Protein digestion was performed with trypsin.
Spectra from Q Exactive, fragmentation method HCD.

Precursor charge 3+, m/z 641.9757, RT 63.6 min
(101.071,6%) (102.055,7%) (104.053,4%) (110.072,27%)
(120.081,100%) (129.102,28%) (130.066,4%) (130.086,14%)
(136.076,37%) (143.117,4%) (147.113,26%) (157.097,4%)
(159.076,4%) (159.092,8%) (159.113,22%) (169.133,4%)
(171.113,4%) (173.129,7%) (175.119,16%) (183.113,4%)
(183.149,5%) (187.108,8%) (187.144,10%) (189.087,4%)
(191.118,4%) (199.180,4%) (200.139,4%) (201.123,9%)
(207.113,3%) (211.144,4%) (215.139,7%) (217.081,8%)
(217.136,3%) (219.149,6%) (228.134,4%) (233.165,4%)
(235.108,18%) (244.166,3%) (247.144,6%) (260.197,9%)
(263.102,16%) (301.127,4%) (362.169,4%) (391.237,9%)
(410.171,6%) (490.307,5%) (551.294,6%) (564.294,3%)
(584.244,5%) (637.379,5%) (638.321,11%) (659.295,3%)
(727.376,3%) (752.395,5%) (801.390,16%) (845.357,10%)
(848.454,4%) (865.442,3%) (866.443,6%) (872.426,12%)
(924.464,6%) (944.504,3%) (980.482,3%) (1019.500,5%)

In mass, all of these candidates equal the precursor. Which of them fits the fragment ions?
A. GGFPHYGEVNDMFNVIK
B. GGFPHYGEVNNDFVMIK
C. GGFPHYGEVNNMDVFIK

It's B: GGFPHYGEVNNDFVMIK. Ion types: b and y; matched: 6 for A, 10 for B and 7 for C.

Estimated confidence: 99%
Labelled peaks: y1 +K 147.113, y2 +I 260.197, y3 +M 391.237, y4 +V 490.307, y5 +F 637.379, y6 +D 752.395, y7 +N 866.443, y8 +N 980.482, b6 659.295, b8 +GE 845.357, y1-H2O 129.102, y1-NH3 130.086, int FV-CO 219.149, int DF-CO 235.108, int FV 247.144, int DF 263.102, int HY 301.127, int DFV 362.169, int PHYGE 584.244, E immonium 102.055, M immonium 104.053, H immonium 110.072, F immonium 120.081, Y immonium 136.076